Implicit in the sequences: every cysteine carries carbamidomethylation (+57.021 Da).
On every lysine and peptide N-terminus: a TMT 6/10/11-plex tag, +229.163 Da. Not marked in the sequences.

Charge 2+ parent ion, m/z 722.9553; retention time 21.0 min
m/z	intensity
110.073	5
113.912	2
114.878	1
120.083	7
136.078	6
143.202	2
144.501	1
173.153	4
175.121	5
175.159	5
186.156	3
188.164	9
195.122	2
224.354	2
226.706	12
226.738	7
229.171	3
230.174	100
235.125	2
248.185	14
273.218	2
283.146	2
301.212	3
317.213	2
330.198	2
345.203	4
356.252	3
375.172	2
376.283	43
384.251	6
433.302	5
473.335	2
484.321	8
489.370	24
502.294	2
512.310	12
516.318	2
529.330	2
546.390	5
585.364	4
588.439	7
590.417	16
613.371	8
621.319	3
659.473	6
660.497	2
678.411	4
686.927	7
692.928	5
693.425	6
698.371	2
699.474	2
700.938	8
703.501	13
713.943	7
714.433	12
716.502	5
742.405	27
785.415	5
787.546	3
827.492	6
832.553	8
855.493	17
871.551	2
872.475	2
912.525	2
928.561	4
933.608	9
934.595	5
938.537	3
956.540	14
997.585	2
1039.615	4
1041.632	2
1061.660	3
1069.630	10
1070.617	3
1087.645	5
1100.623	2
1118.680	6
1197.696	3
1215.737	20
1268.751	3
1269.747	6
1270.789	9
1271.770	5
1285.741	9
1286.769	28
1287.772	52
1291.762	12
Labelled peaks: 376.283 (y1 +K) | 489.370 (y2 +L) | 590.417 (y3 +T) | 703.501 (y4 +I) | 832.553 (y5 +E) | 933.608 (y6 +T) | 1061.660 (y7 +Q) | 1118.680 (y8 +G) | 384.251 (b2 +PG) | 512.310 (b3 +Q) | 742.405 (b5 +TE) | 855.493 (b6 +I) | 956.540 (b7 +T) | 1069.630 (b8 +L) | 938.537 (b7-H2O) | 356.252 (a2) | 484.321 (a3) | 827.492 (a6) | 1041.632 (a8) | 713.943 (precursor-H2O^2) | 714.433 (precursor-NH3^2) | 230.174 (cleaved tag) | 1070.617 (b8+i)
Best hit: PGQTEITLK
Certainty: 99%
Mods: only the fixed ones | Chemical formula: C59[13C]8H115N13[15N]2O19 | Monoisotopic mass: 1443.8703 Da | Mass error: +17.8 ppm | Bond coverage: 8 of 8 | Observed mass: 1443.896 Da | Order not fixed by the main ion series: none

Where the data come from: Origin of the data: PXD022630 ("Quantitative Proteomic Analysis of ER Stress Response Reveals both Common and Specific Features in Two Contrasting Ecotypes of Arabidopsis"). Taxon: Arabidopsis thaliana. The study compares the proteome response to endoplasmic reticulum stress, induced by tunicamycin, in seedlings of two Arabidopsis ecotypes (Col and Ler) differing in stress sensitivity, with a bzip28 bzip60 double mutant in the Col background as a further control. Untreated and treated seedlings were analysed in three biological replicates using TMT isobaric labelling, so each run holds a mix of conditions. Sample details: material: whole seedlings. Proteolysis was carried out with trypsin. Recorded with HCD fragmentation (instrument: Q Exactive).